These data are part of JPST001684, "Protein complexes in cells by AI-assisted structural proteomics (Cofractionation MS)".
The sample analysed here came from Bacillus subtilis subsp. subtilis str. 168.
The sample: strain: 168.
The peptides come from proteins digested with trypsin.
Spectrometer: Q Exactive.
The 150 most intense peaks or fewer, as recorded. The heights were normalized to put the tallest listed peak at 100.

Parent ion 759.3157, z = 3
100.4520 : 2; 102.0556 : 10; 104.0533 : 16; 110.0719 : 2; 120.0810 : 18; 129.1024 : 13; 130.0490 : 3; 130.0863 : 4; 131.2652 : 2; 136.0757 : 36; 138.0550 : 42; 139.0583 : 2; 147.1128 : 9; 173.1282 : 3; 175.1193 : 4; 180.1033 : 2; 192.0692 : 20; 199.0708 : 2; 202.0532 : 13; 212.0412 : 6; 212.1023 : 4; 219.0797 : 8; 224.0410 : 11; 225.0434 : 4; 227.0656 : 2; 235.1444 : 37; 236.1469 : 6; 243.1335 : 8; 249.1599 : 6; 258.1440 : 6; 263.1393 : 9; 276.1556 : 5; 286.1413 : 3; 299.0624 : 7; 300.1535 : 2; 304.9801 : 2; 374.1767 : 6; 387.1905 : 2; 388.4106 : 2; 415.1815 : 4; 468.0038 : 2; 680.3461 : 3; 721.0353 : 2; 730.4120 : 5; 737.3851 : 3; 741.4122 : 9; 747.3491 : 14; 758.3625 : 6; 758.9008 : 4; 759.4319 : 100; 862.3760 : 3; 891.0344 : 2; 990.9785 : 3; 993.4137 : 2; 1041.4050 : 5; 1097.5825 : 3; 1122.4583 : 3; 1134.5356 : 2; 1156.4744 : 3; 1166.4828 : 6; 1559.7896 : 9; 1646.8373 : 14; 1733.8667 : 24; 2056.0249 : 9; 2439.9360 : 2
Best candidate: KMDENM(+15.99)EFLEMDPEM(+15.99)AQR 0.60; else KM(+15.99)DENMEFLEMDPEM(+15.99)AQR 0.30
Species: Bacillus subtilis
Peak assignments for the leading candidate: 102.0556 = immonium E | 104.0533 = immonium M | 120.0810 = immonium F | 175.1193 = y_1 | 374.1767 = y_6^2+ | 747.3491 = y_6 | 862.3760 = y_7 | 993.4137 = y_8 | 1041.4050 = b_8 | 1122.4583 = y_9